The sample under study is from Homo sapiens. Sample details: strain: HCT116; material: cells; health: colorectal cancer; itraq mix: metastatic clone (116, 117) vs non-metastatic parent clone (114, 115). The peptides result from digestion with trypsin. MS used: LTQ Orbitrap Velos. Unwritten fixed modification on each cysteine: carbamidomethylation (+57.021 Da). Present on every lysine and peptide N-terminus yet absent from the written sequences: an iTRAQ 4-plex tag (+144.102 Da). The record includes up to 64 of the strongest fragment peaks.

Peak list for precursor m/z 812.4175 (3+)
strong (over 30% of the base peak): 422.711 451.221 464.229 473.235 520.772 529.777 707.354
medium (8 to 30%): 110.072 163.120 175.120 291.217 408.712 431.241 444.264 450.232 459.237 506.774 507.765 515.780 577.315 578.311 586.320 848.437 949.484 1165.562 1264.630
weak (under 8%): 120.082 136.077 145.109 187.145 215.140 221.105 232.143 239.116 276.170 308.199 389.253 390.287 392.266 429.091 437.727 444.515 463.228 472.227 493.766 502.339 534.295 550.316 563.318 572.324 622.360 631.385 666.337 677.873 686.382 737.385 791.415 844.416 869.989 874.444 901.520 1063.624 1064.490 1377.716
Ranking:
- SAQFEHTLLVTDTGCEILTR (confidence 0.99)
Mods: only the fixed ones; Formula: C102[13C]3H171N28[15N]O35S; Calculated monoisotopic mass: 2434.2284 Da; Precursor error: +0.9 ppm; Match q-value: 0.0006; Protein: Methionine aminopeptidase 1 (METAP1, P53582); Taxon: Homo sapiens
Peak labels:
- 110.072: immonium H
- 120.082: immonium F
- 175.120: y1
- 187.145: int(TL-CO)
- 215.140: int(TL)
- 221.105: int(HT-H2O)
- 232.143: b1
- 239.116: int(HT)
- 276.170: y2
- 389.253: y3
- 422.711: b6²⁺
- 431.241: b3
- 464.229: b7-H2O²⁺
- 473.235: b7²⁺
- 502.339: y4
- 520.772: b8-H2O²⁺
- 529.777: b8²⁺
- 550.316: a4
- 577.315: b9-H2O²⁺
- 578.311: b4
- 586.320: b9²⁺
- 631.385: y5
- 686.382: b11²⁺
- 707.354: b5
- 737.385: y13-NH3²⁺
- 791.415: y6
- 844.416: b6
- 848.437: y7
- 949.484: y8
- 1165.562: y10
- 1264.630: y11
- 1377.716: y12